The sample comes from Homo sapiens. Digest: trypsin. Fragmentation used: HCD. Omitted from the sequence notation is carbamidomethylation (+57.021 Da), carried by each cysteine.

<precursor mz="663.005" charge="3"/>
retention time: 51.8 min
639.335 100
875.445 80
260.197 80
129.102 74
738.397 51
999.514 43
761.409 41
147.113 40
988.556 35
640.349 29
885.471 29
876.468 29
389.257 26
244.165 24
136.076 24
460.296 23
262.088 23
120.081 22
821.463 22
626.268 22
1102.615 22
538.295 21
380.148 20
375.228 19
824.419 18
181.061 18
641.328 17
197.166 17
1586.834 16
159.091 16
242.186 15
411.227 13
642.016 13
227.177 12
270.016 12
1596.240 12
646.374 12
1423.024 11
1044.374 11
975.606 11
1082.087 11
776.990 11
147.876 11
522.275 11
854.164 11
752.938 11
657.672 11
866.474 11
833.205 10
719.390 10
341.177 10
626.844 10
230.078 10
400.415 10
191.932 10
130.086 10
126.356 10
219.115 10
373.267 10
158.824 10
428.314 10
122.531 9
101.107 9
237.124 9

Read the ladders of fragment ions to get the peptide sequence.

For precursor m/z 663.005 and charge 3+: neutral mass 1985.993 Da.

y series, read from the C-terminus, starting from water plus a proton (19.018):
y1 147.113: +128.095 = K
y2 260.197: +113.084 = L/I
y3 375.228: +115.031 = D
y4 538.295: +163.067 = Y
y5 639.335: +101.040 = T
y6 738.397: +99.062 = V
Intact peptide (MH+) less the final y ion: 1248.60 = a gap, not read here

b series read N-terminus first; origin at a proton (1.007):
b2 242.186: +241.179 = a gap, perhaps K + L/I
b3 389.257: +147.071 = F
b4 460.296: +71.039 = A
b5 646.374: +186.078 = W
b6 761.409: +115.035 = D
b7 875.445: +114.036 = N

Between the cleavages of b 875.445 and y 738.397, by the precursor mass: 374.17 = a gap, not read here

Sequence with mass gaps: {241.179}FAWDN{374.17}VTYDLK. L = Leu or Ile.

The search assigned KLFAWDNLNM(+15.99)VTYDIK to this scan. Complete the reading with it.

241.179 Da is KL, whose residues add up to 241.179.
374.17 Da is LNM(+15.99), whose residues add up to 374.162.
Its calculated mass is 1985.992 Da, and the precursor gives 1985.993.

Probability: 0.99
Fragment matches: 101.107: a1; 120.081: imm. F; 129.102: y1-H2O; 130.086: y1-NH3; 136.076: imm. Y; 147.113: y1; 159.091: imm. W; 219.115: int. FA; 230.078: int. DN; 242.186: b2; 260.197: y2; 262.088: int. NM(+15.99); 375.228: y3; 380.148: int. TYD; 389.257: b3; 460.296: b4; 538.295: y4; 639.335: y5; 646.374: b5; 738.397: y6; 761.409: b6; 875.445: b7